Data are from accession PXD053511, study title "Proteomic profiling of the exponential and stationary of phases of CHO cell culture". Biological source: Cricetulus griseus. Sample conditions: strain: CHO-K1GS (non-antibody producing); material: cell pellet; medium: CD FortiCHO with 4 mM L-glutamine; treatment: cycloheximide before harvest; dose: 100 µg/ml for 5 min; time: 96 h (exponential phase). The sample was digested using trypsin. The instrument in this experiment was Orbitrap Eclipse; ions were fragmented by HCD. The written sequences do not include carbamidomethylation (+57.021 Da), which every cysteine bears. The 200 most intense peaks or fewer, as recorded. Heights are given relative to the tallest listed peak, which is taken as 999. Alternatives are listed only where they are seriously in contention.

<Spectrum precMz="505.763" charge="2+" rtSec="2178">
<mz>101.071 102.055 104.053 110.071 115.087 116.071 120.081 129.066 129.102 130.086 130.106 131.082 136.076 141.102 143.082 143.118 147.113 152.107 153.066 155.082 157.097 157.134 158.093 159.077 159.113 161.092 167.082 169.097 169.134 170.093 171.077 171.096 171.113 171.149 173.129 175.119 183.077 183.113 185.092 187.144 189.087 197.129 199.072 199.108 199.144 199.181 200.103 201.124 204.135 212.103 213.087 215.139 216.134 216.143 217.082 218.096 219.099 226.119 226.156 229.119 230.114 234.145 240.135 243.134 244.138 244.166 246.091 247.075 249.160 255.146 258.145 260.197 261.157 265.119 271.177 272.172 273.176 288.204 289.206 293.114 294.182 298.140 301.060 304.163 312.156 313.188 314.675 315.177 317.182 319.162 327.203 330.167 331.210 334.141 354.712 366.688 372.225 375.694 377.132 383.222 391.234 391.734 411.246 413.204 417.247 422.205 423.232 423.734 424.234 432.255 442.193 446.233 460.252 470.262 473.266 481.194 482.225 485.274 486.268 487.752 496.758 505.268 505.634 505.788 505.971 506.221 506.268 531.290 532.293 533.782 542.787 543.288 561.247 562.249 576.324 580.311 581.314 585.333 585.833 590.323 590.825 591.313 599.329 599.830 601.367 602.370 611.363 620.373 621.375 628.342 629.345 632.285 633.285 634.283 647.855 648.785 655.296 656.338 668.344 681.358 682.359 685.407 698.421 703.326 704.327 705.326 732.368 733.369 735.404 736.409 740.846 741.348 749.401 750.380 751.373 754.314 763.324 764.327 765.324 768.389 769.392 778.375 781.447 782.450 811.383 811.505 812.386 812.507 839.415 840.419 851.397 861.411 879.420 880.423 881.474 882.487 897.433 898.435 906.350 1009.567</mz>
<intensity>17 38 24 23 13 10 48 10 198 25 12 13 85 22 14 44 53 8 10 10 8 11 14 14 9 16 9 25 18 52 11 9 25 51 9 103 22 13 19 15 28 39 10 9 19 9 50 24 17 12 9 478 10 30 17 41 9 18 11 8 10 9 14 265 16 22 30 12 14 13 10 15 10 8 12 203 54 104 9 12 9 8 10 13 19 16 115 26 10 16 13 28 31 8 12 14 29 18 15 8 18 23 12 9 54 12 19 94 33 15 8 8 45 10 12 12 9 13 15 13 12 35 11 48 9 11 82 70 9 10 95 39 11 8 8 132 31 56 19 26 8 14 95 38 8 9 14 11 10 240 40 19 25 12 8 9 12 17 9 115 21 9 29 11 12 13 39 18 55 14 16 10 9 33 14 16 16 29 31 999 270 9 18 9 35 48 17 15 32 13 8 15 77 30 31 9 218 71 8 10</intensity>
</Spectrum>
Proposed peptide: LESTYEIR (high, 99%)
Chemical formula: C44H71N11O16; Calculated monoisotopic mass: 1009.5080 Da; Intensity explained: 45%; Observed mass: 1009.511 Da
Peak assignments:
102.055,imm(E)
136.076,imm(Y)
158.093,y(1)-NH3
175.119,y(1)
199.072,ES-H2O internal
215.139,a(2)
216.143,a(2) iso1
217.082,ES internal
243.134,b(2)
244.138,b(2) iso1
265.119,TY internal
271.177,y(2)-NH3
288.204,y(2)
289.206,y(2) iso1
293.114,YE internal
312.156,b(3)-H2O
330.167,b(3)
375.694,y(6)-H2O++
413.204,b(4)-H2O
417.247,y(3)
481.194,ESTY internal
496.758,prec-H2O++
580.311,y(4)
581.314,y(4) iso1
681.358,y(5)
682.359,y(5) iso1
750.380,y(6)-H2O
768.389,y(6)
769.392,y(6) iso1
879.420,y(7)-H2O
880.423,y(7)-H2O iso1
897.433,y(7)
898.435,y(7) iso1
Probably co-isolated: TSKPTKPAASDLPVPAEGVR (4+, m/z 506.03): b(2) 189.087, b(3) 317.182, y(3) 331.210, y(4) 460.252, y(5) 531.290, y(6) 628.342